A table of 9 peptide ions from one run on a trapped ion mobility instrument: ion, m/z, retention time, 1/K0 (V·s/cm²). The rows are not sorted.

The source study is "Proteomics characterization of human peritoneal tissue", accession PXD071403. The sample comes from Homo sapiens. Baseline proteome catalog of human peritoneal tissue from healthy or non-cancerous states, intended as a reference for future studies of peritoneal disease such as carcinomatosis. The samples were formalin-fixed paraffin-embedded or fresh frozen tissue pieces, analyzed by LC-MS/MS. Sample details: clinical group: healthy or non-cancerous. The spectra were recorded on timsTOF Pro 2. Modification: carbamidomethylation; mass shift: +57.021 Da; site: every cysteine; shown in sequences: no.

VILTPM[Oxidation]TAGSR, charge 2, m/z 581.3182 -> 1/K0 0.849, RT 19.5 min
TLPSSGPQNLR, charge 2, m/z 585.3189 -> 1/K0 0.858, RT 18.2 min
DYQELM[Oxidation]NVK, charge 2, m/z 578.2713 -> 1/K0 0.880, RT 24.1 min
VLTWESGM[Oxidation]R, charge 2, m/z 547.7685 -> 1/K0 0.819, RT 27.0 min
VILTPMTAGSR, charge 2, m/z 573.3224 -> 1/K0 0.846, RT 32.6 min
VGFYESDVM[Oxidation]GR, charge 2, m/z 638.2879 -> 1/K0 0.910, RT 28.9 min
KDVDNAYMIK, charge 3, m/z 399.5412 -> 1/K0 0.719, RT 17.1 min
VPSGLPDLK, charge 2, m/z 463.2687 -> 1/K0 0.776, RT 34.3 min
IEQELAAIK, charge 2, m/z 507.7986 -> 1/K0 0.842, RT 26.8 min